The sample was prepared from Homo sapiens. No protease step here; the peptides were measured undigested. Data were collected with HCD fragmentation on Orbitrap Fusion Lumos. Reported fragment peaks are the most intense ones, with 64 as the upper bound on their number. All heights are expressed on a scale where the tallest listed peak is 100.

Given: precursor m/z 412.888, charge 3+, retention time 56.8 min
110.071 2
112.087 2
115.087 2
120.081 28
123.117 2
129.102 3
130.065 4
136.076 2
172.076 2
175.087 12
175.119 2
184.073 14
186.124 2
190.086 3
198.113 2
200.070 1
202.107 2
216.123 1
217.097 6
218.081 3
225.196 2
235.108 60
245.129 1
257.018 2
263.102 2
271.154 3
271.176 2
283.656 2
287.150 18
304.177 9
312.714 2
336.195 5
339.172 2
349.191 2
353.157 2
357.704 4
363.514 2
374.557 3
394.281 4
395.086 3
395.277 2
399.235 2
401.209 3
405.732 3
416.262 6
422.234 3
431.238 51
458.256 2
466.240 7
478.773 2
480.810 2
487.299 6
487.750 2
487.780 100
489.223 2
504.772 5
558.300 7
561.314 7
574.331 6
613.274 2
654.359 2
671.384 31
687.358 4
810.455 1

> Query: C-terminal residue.
L/I, that is, leucine or isoleucine.

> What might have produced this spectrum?
DFFRPSAQRL (confidence 99%)

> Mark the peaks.
487.780 y_8²⁺; 235.108 a_2; 671.384 y_6; 120.081 imm(F); 304.177 internal FR; 561.314 y_9²⁺; 416.262 y_3; 487.299 y_4; 574.331 y_5; 336.195 y_6²⁺; 405.732 y_7-NH3²⁺; 263.102 b_2; 654.359 y_6-NH3; 271.176 y_2-NH3; 478.773 y_8-H2O²⁺; 399.235 y_3-NH3; 112.087 imm(R-NH3); 810.455 y_7-NH3

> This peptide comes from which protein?
ATP-dependent RNA helicase DDX50 (DDX50, Q9BQ39), residues 543 to 552.

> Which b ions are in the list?
b2.

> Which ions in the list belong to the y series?
y3, y4, y5, y6, y8 and y9.